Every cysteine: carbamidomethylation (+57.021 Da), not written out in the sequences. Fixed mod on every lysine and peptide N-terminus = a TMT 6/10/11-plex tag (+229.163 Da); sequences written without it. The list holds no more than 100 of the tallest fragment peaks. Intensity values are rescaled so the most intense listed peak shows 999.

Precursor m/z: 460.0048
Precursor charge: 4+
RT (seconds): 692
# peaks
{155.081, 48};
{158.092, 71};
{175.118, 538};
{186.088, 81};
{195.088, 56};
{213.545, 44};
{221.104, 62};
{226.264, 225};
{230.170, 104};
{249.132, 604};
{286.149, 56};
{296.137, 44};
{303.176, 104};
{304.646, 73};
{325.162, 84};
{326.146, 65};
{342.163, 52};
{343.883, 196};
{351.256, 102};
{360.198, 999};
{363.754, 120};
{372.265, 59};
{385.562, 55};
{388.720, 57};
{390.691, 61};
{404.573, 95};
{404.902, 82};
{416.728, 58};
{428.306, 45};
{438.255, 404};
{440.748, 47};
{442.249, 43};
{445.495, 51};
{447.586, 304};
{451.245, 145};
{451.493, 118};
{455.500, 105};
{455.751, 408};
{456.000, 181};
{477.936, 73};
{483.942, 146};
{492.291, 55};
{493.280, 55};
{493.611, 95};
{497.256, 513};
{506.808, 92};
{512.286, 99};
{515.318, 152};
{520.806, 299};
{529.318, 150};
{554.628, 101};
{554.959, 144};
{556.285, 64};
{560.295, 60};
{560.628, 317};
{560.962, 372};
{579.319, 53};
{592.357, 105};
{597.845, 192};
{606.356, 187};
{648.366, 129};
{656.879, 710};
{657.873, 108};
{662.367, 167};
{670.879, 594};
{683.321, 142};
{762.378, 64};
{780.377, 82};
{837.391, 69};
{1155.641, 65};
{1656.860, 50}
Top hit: KRPCGPGEHGQR (confidence 99%)
Modified residues: only the fixed ones; Monoisotopic mass: 1835.9943 Da; Error: -2.3 ppm; Matched intensity: 61%; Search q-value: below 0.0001; Protein match: 28S rRNA (uridine-N(3))-methyltransferase (SPOUT1, Q5T280); Observed mass: 1835.990 Da; Order not shown by the fragments: K1-R2, P3-C4
Identified fragments:
155.081,int(GP)
158.092,y1-NH3+
175.118,y1+
186.088,int(GQ)
195.088,int(HG)
230.170,cleaved tag
249.132,y4++
286.149,y2-NH3+
303.176,y2+
304.646,y5-H2O++
342.163,y6++
360.198,y3+
363.754,b2-NH3++
372.265,b2++
385.562,b6+++
390.691,y7++
404.573,b7+++
447.586,b8+++
455.500,precursor-H2O++++
455.751,precursor-NH3++++
456.000,precursor-NH3++++ M+1
492.291,b4-NH3++
493.280,b9+++
493.611,b9+++ M+1
497.256,y4+
512.286,b10+++
520.806,b5-NH3++
529.318,b5++
554.959,b11+++
597.845,b7-NH3++
606.356,b7++
662.367,b8-NH3++
670.879,b8++
683.321,y6+
780.377,y7+
837.391,y8+

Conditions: Sample from Homo sapiens. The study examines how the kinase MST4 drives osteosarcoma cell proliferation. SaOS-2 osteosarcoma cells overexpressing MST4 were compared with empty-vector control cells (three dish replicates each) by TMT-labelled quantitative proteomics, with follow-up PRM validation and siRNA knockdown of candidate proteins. Sample details: strain: SaOS-2; material: osteosarcoma cells; tmt mix: MST4 overexpression and empty vector control, three replicates each. The protein sample was treated with trypsin for digestion. The spectra come from Orbitrap Fusion, and fragmentation was by HCD.